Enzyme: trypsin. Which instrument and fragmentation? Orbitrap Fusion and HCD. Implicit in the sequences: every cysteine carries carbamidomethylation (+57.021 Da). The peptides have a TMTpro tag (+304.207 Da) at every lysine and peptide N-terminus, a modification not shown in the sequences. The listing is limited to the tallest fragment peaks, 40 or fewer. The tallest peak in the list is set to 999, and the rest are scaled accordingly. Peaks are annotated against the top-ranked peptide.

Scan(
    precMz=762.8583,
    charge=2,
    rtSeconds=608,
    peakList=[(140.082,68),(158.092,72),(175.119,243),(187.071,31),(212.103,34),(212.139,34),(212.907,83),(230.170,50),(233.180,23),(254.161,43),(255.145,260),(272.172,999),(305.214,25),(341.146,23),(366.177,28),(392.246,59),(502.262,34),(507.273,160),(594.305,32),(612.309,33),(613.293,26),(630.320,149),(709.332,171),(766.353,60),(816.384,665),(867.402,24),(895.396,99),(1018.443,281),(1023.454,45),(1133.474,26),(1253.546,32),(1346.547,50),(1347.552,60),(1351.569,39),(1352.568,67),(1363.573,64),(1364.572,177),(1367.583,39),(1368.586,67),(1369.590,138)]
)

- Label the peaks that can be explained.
  175.119 [y1 +R], 272.172 [y2 +P], 502.262 [y4 +TE], 630.320 [y5 +Q], 816.384 [y7 +GE], 1018.443 [y9 +SD], 1133.474 [y10 +D], 392.246 [b1 +S], 507.273 [b2 +D], 594.305 [b3 +S], 709.332 [b4 +D], 766.353 [b5 +G], 895.396 [b6 +E], 1023.454 [b7 +Q], 1253.546 [b9 +TE], 158.092 [y1-17], 254.161 [y2-18], 255.145 [y2-17], 612.309 [y5-18], 613.293 [y5-17], 867.402 [a6], 187.071 [internal-GE], 305.214 [tag ion]

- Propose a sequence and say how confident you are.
  SDSDGEQTEPR
Confidence: firm, 99%

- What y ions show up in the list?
  y1, y2, y4, y5, y7, y9 and y10.